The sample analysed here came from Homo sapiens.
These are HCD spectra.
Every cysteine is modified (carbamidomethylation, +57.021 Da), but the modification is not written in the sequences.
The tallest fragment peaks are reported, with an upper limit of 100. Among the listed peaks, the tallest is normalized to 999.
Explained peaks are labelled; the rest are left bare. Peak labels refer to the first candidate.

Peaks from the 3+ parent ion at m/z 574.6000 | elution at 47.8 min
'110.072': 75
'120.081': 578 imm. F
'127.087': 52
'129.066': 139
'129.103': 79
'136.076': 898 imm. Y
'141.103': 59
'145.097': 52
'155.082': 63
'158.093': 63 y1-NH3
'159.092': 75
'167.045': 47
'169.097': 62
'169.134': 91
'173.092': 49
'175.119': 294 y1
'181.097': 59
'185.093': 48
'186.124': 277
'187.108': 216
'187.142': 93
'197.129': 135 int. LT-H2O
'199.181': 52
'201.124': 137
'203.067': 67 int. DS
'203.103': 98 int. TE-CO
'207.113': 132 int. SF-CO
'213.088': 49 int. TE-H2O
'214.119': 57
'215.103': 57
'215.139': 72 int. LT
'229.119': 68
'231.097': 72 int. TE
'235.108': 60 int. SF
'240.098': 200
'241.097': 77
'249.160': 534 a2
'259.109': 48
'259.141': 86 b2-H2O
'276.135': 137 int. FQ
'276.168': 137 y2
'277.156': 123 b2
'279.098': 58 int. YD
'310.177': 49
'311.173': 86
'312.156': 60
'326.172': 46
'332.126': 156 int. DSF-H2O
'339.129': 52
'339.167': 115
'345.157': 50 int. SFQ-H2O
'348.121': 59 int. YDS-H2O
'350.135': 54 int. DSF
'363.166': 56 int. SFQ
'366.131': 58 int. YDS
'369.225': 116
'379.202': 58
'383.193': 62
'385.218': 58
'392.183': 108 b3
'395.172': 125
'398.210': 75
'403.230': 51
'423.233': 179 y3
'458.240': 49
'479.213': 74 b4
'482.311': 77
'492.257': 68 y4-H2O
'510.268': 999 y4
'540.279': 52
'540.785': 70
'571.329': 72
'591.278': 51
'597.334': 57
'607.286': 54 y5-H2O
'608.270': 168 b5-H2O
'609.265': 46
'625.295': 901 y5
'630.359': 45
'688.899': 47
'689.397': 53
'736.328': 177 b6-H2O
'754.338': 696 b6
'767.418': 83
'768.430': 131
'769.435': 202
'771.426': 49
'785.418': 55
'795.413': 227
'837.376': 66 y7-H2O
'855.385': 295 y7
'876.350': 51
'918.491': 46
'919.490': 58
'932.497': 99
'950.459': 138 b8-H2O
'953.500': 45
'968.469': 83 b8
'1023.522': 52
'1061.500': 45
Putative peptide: LYDSFQLTEN[Deamidated]SFTR, 90%
Mass error: -9.4 ppm
Intensity explained: 62%
Bonds covered: 11 of 13
Protein's organism: Homo sapiens
Neutral mass: 1720.778 Da
Residues whose order the peaks leave open: L1-Y2, F5-Q6